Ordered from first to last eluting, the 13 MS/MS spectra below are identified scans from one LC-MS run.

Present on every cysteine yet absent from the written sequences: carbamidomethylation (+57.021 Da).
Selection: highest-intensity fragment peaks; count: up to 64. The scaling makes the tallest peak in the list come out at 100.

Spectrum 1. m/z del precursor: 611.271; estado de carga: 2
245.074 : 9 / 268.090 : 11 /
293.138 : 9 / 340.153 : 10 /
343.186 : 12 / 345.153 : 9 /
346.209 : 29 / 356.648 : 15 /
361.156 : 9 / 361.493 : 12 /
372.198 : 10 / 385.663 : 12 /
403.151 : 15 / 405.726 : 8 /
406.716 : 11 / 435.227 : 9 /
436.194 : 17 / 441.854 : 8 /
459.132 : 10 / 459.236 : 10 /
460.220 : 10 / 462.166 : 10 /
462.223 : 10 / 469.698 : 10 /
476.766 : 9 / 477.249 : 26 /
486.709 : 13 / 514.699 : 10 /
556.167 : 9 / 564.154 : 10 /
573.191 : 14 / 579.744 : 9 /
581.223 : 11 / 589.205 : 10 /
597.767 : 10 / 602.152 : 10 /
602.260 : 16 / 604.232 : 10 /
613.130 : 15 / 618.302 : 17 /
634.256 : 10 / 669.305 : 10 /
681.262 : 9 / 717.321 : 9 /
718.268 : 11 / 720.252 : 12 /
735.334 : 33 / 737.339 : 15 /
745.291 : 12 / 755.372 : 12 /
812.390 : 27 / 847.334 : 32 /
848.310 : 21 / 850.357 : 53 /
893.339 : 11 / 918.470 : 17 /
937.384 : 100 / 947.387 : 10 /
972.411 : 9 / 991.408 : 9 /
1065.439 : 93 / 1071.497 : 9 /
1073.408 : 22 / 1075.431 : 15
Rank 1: GVGASDEEMGAAK
Match confidence: 0.99
Matched intensity: 39%
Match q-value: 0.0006
Protein: Scinderin like b (scinlb, A0A8C9Y7U3)
Position in protein: 520-532
Assigned peaks: y4 (346.21); y5-NH3 (460.22); y5 (477.25); p-H2O^2+ (602.26); y7-H2O (717.32); y7 (735.33); b8 (745.29); y8 (850.36); y9 (937.38); y10-NH3 (991.41); y11 (1065.44); b12 (1075.43)

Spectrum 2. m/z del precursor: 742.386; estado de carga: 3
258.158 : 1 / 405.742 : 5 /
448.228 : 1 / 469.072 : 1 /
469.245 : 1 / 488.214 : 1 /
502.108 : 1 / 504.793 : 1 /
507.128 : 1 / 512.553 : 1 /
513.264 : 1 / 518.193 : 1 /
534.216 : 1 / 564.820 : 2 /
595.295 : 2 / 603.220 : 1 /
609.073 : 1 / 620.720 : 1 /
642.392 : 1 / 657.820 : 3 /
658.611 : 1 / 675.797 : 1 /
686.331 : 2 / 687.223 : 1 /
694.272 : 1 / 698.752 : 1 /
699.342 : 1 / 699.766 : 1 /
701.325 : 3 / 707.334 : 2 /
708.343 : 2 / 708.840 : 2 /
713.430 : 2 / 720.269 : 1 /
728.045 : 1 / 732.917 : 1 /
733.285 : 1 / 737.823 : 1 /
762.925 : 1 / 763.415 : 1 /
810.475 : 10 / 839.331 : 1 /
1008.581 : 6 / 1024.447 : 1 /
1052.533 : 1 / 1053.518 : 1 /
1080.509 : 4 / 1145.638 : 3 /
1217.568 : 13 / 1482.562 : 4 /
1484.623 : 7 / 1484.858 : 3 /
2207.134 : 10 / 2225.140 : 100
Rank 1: RTTGGNNPPGGAHPTPAASPVLR
Match confidence: 0.90
Matched intensity: 72%
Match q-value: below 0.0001
Protein: Coagulation factor VIIi (f7i, A0A8D0AW39)
Position in protein: 334-356
Assigned peaks: b2 (258.16); y8^2+ (405.74); b9^2+ (448.23); y10^2+ (504.79); y11-NH3^2+ (564.82); y6 (642.39); b14^2+ (657.82); b15-H2O^2+ (699.34); b7 (701.33); b15^2+ (708.34); b15^2+ M+1 (708.84); y7 (713.43); y16^2+ (762.93); y8 (810.48); y10 (1008.58); b12 (1080.51); y11 (1145.64); b13 (1217.57); p (2225.14)

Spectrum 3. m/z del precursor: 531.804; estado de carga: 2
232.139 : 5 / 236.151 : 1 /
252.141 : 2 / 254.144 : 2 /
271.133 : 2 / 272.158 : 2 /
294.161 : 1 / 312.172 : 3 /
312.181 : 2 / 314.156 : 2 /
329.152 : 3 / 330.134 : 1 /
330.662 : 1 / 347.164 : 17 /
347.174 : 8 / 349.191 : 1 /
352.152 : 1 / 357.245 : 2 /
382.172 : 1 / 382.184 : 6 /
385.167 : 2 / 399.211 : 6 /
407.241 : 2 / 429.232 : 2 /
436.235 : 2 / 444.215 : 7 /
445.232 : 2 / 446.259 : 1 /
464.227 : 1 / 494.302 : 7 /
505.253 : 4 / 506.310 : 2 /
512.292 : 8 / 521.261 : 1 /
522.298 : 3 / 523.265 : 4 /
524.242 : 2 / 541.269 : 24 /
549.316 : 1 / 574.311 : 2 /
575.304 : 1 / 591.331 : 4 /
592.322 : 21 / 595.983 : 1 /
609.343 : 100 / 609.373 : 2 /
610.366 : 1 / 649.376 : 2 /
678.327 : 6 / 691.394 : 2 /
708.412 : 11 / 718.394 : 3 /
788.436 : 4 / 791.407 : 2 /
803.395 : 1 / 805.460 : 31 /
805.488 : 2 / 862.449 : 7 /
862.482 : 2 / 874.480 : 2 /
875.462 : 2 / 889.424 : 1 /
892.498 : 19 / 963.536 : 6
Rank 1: VASPVPLSHR
Match confidence: 0.99
Matched intensity: 59%
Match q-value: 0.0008
Protein: VWFA domain-containing protein (LOC116041552, A0A8C9ZV99)
Position in protein: 346-355
Assigned peaks: y2 (312.18); y3-NH3 (382.18); y3 (399.21); y4 (512.29); y5-H2O (591.33); y5-NH3 (592.32); y5 (609.34); y6-NH3 (691.39); y6 (708.41); y7-NH3 (788.44); y7 (805.46); y8-H2O (874.48); y8-NH3 (875.46); y8 (892.50); y9 (963.54)

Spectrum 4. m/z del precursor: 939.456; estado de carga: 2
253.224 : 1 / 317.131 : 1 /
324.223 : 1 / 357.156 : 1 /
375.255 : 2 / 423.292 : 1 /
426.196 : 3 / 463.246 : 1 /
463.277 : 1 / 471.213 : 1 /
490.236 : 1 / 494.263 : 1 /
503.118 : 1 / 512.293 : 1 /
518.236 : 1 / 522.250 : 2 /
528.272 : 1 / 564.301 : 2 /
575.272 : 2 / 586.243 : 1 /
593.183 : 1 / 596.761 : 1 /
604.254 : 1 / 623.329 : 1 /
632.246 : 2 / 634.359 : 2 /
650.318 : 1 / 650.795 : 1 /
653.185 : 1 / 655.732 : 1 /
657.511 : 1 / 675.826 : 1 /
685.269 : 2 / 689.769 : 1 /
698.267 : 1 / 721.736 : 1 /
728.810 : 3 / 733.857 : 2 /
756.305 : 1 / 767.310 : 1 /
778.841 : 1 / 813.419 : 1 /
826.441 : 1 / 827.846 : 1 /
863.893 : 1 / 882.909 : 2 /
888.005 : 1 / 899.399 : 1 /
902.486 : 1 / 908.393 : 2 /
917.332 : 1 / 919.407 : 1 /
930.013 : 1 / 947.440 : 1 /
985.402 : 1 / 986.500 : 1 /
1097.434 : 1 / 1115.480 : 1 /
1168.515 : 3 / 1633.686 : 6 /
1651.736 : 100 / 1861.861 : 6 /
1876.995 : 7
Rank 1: LIPVNDLQCTCTSQTK
Match confidence: 0.90
Matched intensity: 57%
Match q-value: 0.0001
Protein: Ectonucleotide pyrophosphatase/phosphodiesterase 1 (enpp1, A0A8C9WVM5)
Position in protein: 502-517
Assigned peaks: b3 (324.22); b4 (423.29); internal PVND (426.20); y4 (463.25); internal NDLQ (471.21); y5 (564.30); b6-H2O (634.36); y15^2+ (882.91); y8 (985.40); y14 (1651.74)

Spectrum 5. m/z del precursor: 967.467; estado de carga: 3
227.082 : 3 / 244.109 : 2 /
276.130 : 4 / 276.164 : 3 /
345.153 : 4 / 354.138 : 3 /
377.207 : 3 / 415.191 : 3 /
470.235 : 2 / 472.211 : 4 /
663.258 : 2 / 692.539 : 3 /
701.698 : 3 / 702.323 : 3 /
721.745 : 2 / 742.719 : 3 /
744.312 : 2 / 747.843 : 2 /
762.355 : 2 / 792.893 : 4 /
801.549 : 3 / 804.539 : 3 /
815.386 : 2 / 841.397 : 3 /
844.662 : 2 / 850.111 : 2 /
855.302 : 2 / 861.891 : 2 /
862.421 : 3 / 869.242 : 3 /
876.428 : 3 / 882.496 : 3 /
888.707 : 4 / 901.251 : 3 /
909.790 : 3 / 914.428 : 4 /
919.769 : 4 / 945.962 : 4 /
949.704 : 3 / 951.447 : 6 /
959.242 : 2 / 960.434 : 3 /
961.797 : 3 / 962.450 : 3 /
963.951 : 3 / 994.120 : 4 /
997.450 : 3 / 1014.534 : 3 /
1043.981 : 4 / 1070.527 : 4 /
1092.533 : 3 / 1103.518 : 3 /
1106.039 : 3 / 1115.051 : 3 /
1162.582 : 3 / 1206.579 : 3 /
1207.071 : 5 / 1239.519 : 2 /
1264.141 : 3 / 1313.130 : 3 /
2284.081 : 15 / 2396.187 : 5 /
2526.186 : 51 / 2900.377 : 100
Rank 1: AGFVNQGSNVVQDHASQPLFSNVNENK
Match confidence: 0.90
Matched intensity: 62%
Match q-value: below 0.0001
Protein: Uridylate-specific endoribonuclease (endouc, A0A8D0DET6)
Position in protein: 60-86
Assigned peaks: y4-NH3^2+ (244.11); b3 (276.13); internal SNVN (415.19); b5-NH3 (472.21); y14^2+ (792.89); y15-H2O^2+ (841.40); b17-NH3^2+ (861.89); y16^2+ (914.43); y8 (951.45); p-NH3^3+ (961.80); y17^2+ (963.95); y19^2+ (1070.53); b21^2+ (1092.53); y22^2+ (1206.58); y22^2+ M+1 (1207.07); y24^2+ (1313.13); y21 (2284.08); y23 (2526.19); p (2900.38)

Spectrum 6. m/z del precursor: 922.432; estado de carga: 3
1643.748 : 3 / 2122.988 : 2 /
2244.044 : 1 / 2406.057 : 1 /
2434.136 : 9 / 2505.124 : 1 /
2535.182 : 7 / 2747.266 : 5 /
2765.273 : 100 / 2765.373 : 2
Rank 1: TETPDVHLTQPGETHSYYWYVNK
Match confidence: 0.90
Matched intensity: 94%
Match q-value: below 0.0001
Protein: Hephaestin (cp, A0A8C9YR00)
Position in protein: 845-867
Assigned peaks: b15 (1643.75); y17 (2122.99); b20 (2406.06); y20 (2434.14); b21 (2505.12); y21 (2535.18); p (2765.27)

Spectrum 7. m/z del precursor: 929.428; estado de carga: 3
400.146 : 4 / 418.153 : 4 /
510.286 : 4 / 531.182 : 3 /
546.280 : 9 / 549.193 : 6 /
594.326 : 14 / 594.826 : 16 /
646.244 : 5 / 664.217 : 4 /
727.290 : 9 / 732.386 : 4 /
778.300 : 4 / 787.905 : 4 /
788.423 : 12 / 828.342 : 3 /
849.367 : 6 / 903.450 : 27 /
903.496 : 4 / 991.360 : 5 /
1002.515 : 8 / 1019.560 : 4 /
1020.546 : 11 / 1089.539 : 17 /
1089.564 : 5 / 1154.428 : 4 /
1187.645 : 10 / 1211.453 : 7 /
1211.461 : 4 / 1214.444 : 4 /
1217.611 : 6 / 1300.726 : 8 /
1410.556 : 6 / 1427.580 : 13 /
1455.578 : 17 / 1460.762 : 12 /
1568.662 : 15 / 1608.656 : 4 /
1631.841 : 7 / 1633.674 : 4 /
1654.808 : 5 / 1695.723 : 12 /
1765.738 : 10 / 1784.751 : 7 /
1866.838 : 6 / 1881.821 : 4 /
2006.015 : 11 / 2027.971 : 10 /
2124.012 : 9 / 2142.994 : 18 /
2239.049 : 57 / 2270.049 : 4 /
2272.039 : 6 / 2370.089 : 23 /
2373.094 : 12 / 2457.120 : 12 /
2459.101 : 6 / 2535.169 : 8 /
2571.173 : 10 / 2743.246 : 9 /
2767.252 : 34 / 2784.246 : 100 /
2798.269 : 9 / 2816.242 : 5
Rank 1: ESNSMNGGCEFLCLPAPLVNQHSPK
Match confidence: 0.90
Matched intensity: 13%
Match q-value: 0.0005
Protein: Low-density lipoprotein receptor-like (ldlrb, A0A8D0DDB6)
Position in protein: 676-700
Assigned peaks: b4-H2O (400.15); b4 (418.15); y9^2+ (510.29); b5-H2O (531.18); b5 (549.19); y11^2+ (594.33); y11^2+ M+1 (594.83); y9 (1019.56); y11 (1187.65); y12 (1300.73); y13 (1460.76); y19 (2124.01)

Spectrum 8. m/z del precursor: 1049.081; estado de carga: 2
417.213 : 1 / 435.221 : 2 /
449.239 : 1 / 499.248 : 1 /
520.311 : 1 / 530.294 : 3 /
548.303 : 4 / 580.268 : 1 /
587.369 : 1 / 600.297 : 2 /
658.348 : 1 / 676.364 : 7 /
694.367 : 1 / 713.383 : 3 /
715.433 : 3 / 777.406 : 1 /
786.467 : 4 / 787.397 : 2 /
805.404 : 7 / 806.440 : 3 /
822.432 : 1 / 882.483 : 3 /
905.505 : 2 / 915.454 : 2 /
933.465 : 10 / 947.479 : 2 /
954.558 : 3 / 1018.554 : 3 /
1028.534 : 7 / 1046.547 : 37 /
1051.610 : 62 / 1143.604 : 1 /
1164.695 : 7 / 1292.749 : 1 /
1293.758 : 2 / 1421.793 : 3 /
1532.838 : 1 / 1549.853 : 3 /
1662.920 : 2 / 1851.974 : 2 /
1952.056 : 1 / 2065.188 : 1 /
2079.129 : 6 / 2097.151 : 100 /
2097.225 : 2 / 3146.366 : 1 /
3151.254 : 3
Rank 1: YAVTLQEQLPPAAQDLIVK
Match confidence: 0.99
Matched intensity: 90%
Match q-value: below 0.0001
Protein: Apolipoprotein A-I-like (LOC116042665, A0A8D0A1Z6)
Position in protein: 86-104
Assigned peaks: b4-H2O (417.21); b4 (435.22); internal LQEQ (499.25); a5 (520.31); b5-H2O (530.29); b5 (548.30); internal PPAAQD (580.27); y5 (587.37); b6-H2O (658.35); b6 (676.36); y6 (715.43); a7 (777.41); y7 (786.47); b7-H2O (787.40); b7 (805.40); b8-H2O (915.45); b8 (933.47); y9 (954.56); a9 (1018.55); b9-H2O (1028.53); b9 (1046.55); y10 (1051.61); b10 (1143.60); y11 (1164.70); y12 (1292.75); y12 M+1 (1293.76); y13 (1421.79); y14-NH3 (1532.84); y14 (1549.85); y15 (1662.92); b17 (1851.97); p (2097.15)

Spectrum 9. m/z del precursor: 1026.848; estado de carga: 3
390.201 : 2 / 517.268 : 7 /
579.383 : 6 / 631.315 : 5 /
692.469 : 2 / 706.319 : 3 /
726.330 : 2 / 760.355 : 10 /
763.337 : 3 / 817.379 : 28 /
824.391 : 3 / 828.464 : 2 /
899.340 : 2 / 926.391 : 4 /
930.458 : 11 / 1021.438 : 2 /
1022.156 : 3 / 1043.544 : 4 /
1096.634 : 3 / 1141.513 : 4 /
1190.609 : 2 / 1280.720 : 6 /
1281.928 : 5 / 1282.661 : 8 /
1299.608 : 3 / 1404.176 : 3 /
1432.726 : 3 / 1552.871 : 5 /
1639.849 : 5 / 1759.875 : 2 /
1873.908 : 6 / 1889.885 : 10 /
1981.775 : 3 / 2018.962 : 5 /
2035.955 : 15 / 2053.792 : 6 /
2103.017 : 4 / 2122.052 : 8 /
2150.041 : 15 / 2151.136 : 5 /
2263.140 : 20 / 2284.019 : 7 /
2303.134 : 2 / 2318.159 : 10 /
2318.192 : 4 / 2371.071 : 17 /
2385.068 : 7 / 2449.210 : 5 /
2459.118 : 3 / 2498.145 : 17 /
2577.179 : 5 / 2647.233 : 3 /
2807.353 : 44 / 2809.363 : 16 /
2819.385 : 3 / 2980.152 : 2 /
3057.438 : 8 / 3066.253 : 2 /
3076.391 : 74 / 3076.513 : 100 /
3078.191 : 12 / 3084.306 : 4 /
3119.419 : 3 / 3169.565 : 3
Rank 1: VTFNRPLAQNDDFQLEFLIGENPSASR
Match confidence: 0.90
Matched intensity: 16%
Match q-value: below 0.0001
Protein: Transglutaminase-like domain-containing protein (LOC116057795, A0A8C9YM72)
Position in protein: 32-58
Assigned peaks: y5 (517.27); y6 (631.32); y7 (760.36); y8 (817.38); b7 (828.46); y9 (930.46); y10 (1043.54); y11 (1190.61); y13 (1432.73); b15 (1759.88); b17-NH3 (2018.96); b17 (2035.96)

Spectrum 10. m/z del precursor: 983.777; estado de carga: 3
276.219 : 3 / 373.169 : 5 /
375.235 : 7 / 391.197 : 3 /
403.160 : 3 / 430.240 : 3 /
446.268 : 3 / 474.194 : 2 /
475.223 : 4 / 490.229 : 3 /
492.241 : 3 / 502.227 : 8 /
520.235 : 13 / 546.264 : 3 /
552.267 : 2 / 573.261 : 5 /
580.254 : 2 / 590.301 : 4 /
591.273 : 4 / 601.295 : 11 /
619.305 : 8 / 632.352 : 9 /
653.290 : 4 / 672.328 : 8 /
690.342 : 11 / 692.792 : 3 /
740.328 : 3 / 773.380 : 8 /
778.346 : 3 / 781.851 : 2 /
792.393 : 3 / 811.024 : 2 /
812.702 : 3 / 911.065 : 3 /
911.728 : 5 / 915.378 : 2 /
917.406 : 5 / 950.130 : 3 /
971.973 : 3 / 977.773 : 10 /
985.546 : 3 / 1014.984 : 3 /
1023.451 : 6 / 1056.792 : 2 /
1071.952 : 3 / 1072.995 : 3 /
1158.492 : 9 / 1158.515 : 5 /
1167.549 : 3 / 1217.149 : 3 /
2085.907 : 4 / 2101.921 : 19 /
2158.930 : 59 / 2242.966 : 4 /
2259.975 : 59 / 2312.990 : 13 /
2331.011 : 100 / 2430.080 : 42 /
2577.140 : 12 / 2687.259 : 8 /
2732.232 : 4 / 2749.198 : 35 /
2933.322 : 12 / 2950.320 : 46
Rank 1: TVGDFVATGGSNYDFLFDNCHWASIR
Match confidence: 0.90
Matched intensity: 71%
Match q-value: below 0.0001
Assigned peaks: b4 (373.17); y3 (375.24); y4 (446.27); internal LFDN (490.23); a5 (492.24); b5-H2O (502.23); b5 (520.24); b6-H2O (601.30); b6 (619.31); y5 (632.35); y10^2+ (653.29); b7-H2O (672.33); b7 (690.34); b8-H2O (773.38); p-H2O^3+ (977.77); y9 (1158.52); y17 (2101.92); y18 (2158.93); y19-NH3 (2242.97); y19 (2259.98); y20-H2O (2312.99); y20 (2331.01); y21 (2430.08); y22 (2577.14); y24 (2749.20)

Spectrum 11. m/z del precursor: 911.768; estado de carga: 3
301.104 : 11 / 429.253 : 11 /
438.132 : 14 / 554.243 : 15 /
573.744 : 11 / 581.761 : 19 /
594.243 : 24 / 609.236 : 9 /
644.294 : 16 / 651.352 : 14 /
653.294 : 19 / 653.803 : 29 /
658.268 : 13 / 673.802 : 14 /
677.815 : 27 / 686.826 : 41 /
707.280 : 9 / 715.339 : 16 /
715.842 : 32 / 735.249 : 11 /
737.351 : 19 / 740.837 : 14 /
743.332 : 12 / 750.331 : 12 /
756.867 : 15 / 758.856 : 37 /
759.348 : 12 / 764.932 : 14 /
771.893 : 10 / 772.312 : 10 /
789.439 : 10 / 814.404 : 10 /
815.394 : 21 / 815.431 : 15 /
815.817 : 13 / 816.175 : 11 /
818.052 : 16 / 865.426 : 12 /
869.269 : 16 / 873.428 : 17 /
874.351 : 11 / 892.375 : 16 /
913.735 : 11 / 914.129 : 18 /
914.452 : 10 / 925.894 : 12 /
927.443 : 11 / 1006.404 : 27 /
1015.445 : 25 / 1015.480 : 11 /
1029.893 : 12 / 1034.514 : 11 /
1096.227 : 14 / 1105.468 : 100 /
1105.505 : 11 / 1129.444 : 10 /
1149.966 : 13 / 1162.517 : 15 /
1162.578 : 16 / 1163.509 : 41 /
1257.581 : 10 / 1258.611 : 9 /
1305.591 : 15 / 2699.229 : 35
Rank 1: YAEENNGINVLSGPIFDYNYDGLR
Match confidence: 0.90
Matched intensity: 23%
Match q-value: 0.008
Protein: Ectonucleotide pyrophosphatase/phosphodiesterase 2 (LOC116055694, A0A8C9XMB3)
Position in protein: 717-740
Assigned peaks: y9^2+ (581.76); y11-H2O^2+ (677.82); y11^2+ (686.83); y12^2+ (715.34); y6 (737.35); y13-NH3^2+ (750.33); y13^2+ (758.86); y14^2+ (815.39); b8-NH3 (874.35); y8 (1015.45); y9 (1162.52); y10-H2O (1257.58)

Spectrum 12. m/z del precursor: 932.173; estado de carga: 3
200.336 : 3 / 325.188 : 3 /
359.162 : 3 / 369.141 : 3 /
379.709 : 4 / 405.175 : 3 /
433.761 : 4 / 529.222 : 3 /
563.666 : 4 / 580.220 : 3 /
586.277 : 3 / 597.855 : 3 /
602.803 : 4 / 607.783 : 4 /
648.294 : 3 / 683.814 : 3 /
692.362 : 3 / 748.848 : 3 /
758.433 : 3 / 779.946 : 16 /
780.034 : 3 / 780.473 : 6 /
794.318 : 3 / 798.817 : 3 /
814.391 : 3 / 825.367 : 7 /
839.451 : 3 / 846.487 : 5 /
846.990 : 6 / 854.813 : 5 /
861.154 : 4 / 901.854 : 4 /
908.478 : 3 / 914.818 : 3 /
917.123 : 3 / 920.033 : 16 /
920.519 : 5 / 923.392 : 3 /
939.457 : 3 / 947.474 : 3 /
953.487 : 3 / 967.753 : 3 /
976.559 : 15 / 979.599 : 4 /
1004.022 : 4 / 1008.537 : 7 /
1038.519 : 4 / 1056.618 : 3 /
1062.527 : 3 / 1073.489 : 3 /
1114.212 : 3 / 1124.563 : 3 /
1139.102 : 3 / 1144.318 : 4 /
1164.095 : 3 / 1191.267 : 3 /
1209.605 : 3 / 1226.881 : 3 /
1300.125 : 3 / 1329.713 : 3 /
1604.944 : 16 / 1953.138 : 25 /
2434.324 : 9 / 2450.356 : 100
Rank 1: ESQPSSNLLFSPISISGALSHLLLGAR
Match confidence: 0.90
Matched intensity: 46%
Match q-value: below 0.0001
Protein: Serpin peptidase inhibitor, clade G (C1 inhibitor), member 1 (serping1, A0A8C9Z060)
Position in protein: 243-269
Assigned peaks: y8^2+ (433.76); b5 (529.22); y12^2+ (597.86); b8-H2O (825.37); y17^2+ (846.49); y17^2+ M+1 (846.99); y18^2+ (920.03); y19^2+ (976.56); y9 (979.60); b22-H2O^2+ (1124.56); y16 (1604.94); y24 (2450.36)

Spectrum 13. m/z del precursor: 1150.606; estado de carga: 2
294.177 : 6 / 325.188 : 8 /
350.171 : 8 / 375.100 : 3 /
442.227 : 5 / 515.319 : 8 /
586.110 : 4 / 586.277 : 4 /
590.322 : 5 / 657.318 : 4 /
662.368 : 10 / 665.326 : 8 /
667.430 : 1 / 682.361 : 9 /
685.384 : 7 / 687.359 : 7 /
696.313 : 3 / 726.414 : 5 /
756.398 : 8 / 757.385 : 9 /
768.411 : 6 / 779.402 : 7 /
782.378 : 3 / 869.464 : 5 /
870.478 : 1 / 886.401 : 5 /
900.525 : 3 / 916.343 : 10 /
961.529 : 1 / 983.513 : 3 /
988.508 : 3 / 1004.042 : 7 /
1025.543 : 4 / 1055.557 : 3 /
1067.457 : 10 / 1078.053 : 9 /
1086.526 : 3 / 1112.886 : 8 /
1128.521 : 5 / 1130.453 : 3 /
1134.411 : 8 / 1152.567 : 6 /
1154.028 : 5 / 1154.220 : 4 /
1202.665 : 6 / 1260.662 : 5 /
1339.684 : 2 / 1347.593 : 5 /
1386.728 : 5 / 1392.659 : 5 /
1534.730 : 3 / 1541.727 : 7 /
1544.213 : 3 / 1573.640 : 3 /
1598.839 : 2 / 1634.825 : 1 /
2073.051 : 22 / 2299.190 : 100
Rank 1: TGDGLAAVALNDGALLWITVSDK
Match confidence: 0.90
Matched intensity: 10%
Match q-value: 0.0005
Protein: Very low-density lipoprotein receptor-like (lrp13, A0A8C9ZWA4)
Position in protein: 1059-1081
Assigned peaks: b7 (586.28); y6 (662.37); b9 (756.40); b10 (869.46); y8 (961.53); b11 (983.51); y11 (1202.67); b15 (1339.68); y15-NH3 (1598.84)

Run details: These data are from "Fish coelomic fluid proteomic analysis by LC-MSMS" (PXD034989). For digestion, trypsin was used. Mass spectrometer: timsTOF Pro.